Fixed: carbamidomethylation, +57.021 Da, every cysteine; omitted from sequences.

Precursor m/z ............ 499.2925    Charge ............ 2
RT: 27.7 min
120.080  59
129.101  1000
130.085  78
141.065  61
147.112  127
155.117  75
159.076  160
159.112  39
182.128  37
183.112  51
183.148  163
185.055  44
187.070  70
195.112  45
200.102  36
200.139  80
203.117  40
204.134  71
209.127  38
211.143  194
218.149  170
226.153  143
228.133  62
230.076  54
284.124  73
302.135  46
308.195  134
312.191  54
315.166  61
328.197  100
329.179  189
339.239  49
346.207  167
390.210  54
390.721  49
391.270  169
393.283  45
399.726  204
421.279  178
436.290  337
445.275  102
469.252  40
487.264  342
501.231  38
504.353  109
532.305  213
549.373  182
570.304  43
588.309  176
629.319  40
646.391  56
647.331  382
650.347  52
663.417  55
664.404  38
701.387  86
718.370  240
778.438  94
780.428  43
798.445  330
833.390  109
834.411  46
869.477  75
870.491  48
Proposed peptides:
1) KAPLTPWGK [99%]
Molecular formula: C48H76N12O11
Calculated mass: 996.5757 Da
Precursor error: -5.2 ppm
Matched intensity: 38%
Bond coverage: 8 of 8
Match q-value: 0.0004
Peak labels: y1-18 = 129.101; y1-17 = 130.085; y1 = 147.112; b2-18 = 182.128; b2-17 = 183.112; b2 = 200.139; y2 = 204.134; int PLT = 312.191; y3 = 390.210; y7-18^2 = 390.721; y7^2 = 399.726; y4-18 = 469.252; y4 = 487.264; y5-18 = 570.304; y5 = 588.309; y6 = 701.387; y7-18 = 780.428; y7 = 798.445; y8 = 869.477

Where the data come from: Digestion: trypsin. Fragment spectra were generated by HCD and measured on Orbitrap Exploris 480.